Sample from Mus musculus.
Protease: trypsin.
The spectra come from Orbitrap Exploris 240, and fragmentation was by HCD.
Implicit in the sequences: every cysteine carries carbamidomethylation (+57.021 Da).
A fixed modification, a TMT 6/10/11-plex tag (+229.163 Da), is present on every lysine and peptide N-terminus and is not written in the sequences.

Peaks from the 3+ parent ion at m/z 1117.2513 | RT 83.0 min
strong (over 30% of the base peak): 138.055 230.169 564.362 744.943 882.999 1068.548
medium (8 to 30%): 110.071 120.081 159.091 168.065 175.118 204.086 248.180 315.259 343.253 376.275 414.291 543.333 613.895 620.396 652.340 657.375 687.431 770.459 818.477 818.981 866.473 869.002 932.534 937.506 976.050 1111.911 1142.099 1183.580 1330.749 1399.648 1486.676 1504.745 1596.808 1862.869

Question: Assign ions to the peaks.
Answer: y(1) = 175.12; y(5) = 652.34; y(7) = 866.47; y(8) = 937.51; y(9) = 1068.55; y(10) = 1183.58; y(12) = 1399.65; y(13) = 1486.68; b(1) = 343.25; b(2) = 414.29; b(3) = 543.33; b(4) = 657.38; b(5) = 770.46; b(6)²⁺ = 564.36; b(7)²⁺ = 613.90; b(8)²⁺ = 687.43; b(9)²⁺ = 744.94; b(10)²⁺ = 818.48; b(11)²⁺ = 883.00; b(12)²⁺ = 932.53; b(13)²⁺ = 976.05; a(1) = 315.26; imm F = 120.08; cleaved tag = 230.17; b(10)²⁺ 13C = 818.98

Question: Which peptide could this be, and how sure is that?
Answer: {"IAENLKVFDFEVSSEDMATLLSYNR": 0.99}